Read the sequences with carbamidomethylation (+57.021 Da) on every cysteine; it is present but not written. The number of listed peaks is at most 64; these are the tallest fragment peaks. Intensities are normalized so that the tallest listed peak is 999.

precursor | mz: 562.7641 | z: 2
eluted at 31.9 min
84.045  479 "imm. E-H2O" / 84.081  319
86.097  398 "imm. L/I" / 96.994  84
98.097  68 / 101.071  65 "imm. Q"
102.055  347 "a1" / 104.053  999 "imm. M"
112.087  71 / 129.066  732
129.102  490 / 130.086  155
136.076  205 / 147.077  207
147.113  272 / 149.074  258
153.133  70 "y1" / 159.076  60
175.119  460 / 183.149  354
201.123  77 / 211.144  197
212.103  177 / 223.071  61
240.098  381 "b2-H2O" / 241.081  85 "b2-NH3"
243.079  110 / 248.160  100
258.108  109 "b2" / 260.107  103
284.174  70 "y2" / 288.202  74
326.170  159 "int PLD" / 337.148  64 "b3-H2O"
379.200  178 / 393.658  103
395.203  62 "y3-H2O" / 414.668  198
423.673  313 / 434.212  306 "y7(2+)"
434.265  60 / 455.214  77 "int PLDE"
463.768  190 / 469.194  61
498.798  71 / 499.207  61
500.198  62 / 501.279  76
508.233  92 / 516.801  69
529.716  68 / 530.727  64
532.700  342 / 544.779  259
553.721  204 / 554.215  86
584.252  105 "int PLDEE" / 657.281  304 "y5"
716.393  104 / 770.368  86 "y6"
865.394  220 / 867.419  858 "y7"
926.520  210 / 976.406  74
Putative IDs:
#1 EQPLDEEMK[+6.0201] (99%)
PTMs: a heavy SILAC label on K9
Theoretical neutral mass: 1123.5163 Da
Share of listed intensity explained: 39%
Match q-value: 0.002
Protein: Sodium/potassium-transporting ATPase subunit alpha-3 (Atp1a3, Q6PIC6)
Species: Mus musculus
Order not shown by the fragments: E1-Q2, D5-E7

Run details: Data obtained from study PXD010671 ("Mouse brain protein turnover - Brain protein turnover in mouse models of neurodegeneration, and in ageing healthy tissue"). Organism of origin: Mus musculus. The sample: medium: heavy lysine (13C6-lysine) diet. The protease used was trypsin. Measured on Q Exactive (HCD).